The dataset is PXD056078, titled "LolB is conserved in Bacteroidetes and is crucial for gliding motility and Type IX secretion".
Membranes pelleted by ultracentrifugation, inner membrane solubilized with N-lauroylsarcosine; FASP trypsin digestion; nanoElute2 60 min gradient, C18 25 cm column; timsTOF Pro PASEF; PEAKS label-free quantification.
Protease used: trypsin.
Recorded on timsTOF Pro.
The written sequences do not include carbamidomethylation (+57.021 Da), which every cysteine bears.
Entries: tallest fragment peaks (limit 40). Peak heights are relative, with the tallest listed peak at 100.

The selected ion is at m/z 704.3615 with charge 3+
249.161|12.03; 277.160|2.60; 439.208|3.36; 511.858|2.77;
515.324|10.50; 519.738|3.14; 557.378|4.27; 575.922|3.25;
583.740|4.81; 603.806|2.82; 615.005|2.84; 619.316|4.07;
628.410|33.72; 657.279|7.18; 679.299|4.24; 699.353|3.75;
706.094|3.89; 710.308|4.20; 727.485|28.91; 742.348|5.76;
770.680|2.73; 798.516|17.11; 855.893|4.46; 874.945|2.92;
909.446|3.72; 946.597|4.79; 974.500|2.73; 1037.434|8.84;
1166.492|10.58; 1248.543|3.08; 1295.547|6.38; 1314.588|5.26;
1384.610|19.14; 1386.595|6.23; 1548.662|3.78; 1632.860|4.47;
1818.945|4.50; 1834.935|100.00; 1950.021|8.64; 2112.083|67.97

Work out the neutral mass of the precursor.
Multiplying (m/z − 1.00728) by 3 gives a neutral mass of 2110.063 Da.

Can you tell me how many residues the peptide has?
Residues: 18.

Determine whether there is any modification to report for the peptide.
No, none.

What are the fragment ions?
y4 515.324
y5 628.410
y6 727.485
y7 798.516
y14 1632.860
y16 1834.935
y17++ 974.500
b2 277.160
b9 1037.434
b10 1166.492
b10++ 583.740
b11++ 657.279
b12 1384.610
b13++ 742.348
b15++ 855.893
y16-NH3++ 909.446
b11-H2O 1295.547
a2 249.161

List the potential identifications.
1. YISDNSKNDEFAVLNLIR: 99%

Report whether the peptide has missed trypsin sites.
Count: 1. Location: after K7.